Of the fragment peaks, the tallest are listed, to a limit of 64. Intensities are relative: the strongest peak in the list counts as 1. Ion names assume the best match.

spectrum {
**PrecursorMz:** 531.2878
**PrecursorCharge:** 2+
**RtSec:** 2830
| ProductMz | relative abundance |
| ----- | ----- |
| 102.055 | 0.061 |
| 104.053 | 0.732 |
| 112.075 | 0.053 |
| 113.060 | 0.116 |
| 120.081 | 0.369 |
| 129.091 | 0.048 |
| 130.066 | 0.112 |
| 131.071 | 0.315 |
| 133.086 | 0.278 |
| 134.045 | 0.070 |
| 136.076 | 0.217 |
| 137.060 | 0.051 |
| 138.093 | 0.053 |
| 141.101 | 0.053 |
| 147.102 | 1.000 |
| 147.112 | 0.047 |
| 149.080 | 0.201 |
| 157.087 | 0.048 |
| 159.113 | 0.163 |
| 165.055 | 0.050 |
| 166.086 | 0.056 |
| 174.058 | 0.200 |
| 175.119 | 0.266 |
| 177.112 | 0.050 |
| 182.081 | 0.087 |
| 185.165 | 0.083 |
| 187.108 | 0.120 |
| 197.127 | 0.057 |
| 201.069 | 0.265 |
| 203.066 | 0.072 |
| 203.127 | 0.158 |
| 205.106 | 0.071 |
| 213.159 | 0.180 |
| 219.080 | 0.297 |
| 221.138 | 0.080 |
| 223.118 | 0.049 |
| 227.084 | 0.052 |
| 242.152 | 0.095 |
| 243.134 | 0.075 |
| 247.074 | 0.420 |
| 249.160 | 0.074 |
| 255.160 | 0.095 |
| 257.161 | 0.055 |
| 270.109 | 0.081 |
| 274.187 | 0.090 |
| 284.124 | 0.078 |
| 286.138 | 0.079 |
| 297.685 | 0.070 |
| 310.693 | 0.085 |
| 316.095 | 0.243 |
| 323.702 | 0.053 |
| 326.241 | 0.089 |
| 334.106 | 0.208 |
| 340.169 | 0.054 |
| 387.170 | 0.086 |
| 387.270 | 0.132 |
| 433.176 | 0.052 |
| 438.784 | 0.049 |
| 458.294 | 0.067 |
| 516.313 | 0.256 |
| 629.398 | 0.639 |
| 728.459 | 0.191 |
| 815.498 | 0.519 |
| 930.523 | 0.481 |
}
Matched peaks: y1 +R = 175.119 | y2 +V = 274.187 | y3 +L = 387.270 | y4 +E = 516.313 | y5 +L = 629.398 | y6 +V = 728.459 | y7 +S = 815.498 | y8 +D = 930.523 | b2 +MD = 247.074 | b3 +S = 334.106 | b4 +V = 433.176 | y2-NH3 = 257.161 | b3-H2O = 316.095 | a2 = 219.080 | int SV-CO = 159.113 | int VL-CO = 185.165 | int SV = 187.108 | int DS = 203.066 | int VL = 213.159 | int LE = 243.134 | imm E = 102.055 | imm M = 104.053
Best match: MDSVLELVR (0.99)
Error: +2.2 ppm
Share of listed intensity explained: 50%
Cleavages seen: 8 of 8
Neutral mass: 1060.561 Da
Stretches of unproven order: none

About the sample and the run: Digestion: trypsin. How were the spectra acquired? On Q Exactive HF, using HCD.